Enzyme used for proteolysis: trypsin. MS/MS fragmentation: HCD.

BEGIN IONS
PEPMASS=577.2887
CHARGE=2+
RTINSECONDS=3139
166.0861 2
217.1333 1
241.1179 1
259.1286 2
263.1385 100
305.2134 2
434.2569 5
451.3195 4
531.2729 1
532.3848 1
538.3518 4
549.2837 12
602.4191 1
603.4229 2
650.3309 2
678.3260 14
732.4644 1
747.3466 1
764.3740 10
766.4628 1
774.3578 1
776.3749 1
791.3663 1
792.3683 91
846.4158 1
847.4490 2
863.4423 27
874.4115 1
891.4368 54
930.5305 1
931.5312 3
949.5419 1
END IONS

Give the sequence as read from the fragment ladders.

The precursor sits at m/z 577.2887 with charge 2+, so the neutral mass is 1152.563 Da.

Here is the b series, read from the N-terminus and starting from a proton (1.007):
b1 434.2569: +433.2496 = E with the terminal +304.21
b2 549.2837: +115.0268 = D
b3 678.3260: +129.0423 = E
b4 792.3683: +114.0423 = N
b5 891.4368: +99.0685 = V
From: last b ion; to: whole peptide (MH+ - H2O); difference: 244.12 = tentatively F + P, or L/I + M, order unknown

These steps get as far as (tmtpro)-EDENV[244.12 Da], leaving the gaps open.

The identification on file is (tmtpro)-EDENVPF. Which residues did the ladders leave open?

244.12 = PF (calculated 244.121)
Its calculated mass is 1152.562 Da, and the precursor gives 1152.563.

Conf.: 99%
Assignments: {"166.0861": "y1", "263.1385": "y2", "305.2134": "tag ion", "434.2569": "b1", "531.2729": "b2-H2O", "549.2837": "b2", "650.3309": "a3", "678.3260": "b3", "764.3740": "a4", "774.3578": "b4-H2O", "792.3683": "b4", "863.4423": "a5", "874.4115": "b5-NH3", "891.4368": "b5"}